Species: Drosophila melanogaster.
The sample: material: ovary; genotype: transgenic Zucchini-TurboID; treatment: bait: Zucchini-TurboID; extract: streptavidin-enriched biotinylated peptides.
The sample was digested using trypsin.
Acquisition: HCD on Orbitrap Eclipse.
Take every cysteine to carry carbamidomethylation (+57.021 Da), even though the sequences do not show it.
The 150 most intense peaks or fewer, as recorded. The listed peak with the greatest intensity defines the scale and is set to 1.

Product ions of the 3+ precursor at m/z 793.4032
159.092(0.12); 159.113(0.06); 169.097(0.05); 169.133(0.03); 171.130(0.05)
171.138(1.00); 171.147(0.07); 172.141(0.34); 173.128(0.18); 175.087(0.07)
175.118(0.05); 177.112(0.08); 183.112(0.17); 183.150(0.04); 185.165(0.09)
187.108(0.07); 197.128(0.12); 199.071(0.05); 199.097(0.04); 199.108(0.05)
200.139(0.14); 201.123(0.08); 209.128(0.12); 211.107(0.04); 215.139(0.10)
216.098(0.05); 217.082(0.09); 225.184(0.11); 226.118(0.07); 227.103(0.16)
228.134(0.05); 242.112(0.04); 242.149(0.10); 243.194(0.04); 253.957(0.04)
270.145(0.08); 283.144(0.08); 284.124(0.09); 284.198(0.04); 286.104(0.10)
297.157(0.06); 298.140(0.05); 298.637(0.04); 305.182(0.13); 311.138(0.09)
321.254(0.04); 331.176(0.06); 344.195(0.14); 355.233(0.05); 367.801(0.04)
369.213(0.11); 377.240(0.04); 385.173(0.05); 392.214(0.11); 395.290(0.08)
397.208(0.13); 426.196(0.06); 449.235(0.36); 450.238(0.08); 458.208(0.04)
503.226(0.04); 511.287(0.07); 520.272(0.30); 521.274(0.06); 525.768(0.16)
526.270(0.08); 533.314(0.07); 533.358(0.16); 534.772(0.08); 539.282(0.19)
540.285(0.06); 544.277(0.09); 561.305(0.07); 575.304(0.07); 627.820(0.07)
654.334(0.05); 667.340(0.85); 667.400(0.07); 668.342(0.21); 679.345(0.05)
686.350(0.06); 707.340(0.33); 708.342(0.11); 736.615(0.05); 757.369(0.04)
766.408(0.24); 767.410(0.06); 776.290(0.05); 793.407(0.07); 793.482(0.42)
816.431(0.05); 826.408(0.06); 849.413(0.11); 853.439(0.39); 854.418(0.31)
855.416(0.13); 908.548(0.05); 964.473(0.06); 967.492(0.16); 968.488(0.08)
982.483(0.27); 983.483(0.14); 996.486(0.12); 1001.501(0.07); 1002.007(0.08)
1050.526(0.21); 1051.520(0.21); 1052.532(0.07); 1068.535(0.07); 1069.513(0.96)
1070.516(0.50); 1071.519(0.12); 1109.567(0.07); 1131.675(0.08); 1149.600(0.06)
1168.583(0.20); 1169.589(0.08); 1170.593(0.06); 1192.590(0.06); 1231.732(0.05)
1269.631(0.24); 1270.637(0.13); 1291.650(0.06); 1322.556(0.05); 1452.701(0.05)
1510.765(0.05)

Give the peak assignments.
{"1069.513": "y11", "667.340": "y7", "1070.516": "y11 isotope", "853.439": "y9", "449.235": "y5", "707.340": "int. PEGIFY", "520.272": "y6", "982.483": "y10", "1269.631": "y13", "766.408": "y8", "668.342": "y7 isotope", "1168.583": "y12", "539.282": "b6", "227.103": "int. PE", "983.483": "y10 isotope", "200.139": "y2-H2O", "1270.637": "y13 isotope", "305.182": "y3", "397.208": "int. PEGI", "996.486": "b9", "197.128": "int. LT-H2O", "1071.519": "y11 2nd isotope", "849.413": "b8", "708.342": "int. PEGIFY isotope", "392.214": "y4", "215.139": "int. LT", "284.124": "int. PEG", "217.082": "int. SE", "544.277": "int. PEGIF", "311.138": "int. FY", "201.123": "y2-NH3", "1169.589": "y12 isotope", "283.144": "int. FY-CO", "968.488": "a9", "450.238": "y5 isotope", "1109.567": "b10", "187.108": "int. VS", "511.287": "a6", "793.407": "precursor³⁺", "1170.593": "y12 2nd isotope", "686.350": "b7", "521.274": "y6 isotope", "159.113": "int. VS-CO", "426.196": "b5", "540.285": "b6 isotope", "767.410": "y8 isotope", "964.473": "y10-H2O", "298.140": "int. APE", "199.108": "int. PE-CO", "199.071": "int. SE-H2O", "216.098": "int. AGS", "169.097": "int. AP", "458.208": "int. FYF"}

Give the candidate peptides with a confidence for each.
AAPEGIFYFLTVSESVFAGSSAK
Certainty: high